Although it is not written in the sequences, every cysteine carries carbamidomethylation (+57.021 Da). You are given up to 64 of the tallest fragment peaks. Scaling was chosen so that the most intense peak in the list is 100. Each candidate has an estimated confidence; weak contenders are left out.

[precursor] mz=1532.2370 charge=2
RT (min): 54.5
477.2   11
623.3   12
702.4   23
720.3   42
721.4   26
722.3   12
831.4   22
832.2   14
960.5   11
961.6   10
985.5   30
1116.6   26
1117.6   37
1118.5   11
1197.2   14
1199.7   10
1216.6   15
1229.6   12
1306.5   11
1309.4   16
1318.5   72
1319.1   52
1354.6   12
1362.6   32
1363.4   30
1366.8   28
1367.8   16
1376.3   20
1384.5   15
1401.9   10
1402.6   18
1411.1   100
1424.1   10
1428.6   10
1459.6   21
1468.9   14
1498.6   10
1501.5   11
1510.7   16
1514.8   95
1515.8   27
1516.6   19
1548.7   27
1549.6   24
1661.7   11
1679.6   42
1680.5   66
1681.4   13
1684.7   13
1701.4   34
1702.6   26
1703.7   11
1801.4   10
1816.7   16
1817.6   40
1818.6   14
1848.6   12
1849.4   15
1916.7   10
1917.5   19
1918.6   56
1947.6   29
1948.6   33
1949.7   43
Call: TVLDSGISELMTHMWFVMHQPHAGNPK, 0.99
Precursor mass error: +1.0 ppm
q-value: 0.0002
Taxon: Rattus norvegicus
Precursor neutral mass: 3062.459 Da
Residues the ladder does not order: T1-D4, S5-T12, H19-Q20, H22-K27
Ions assigned: 623.3 -> y6, 720.3 -> y7 +P, 985.5 -> y9 +HQ, 1116.6 -> y10 +M, 1362.6 -> y12 +FV, 1548.7 -> y13 +W, 1679.6 -> y14 +M, 1816.7 -> y15 +H, 1318.5 -> y23(2+), 1384.5 -> b13, 1848.6 -> b16 +MWF, 702.4 -> y7-H2O, 831.4 -> y8-NH3, 1229.6 -> b12-H2O, 721.4 -> y7+i, 832.2 -> y8-NH3+i, 1363.4 -> y12+i, 1549.6 -> y13+i, 1849.4 -> b16+i

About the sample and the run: organism=Rattus norvegicus. Sample details: strain: Brown Norway; material: retina. Digested with trypsin. Note that the instrument was LTQ Orbitrap Velos. Fragment tolerance: 0.5 m/z.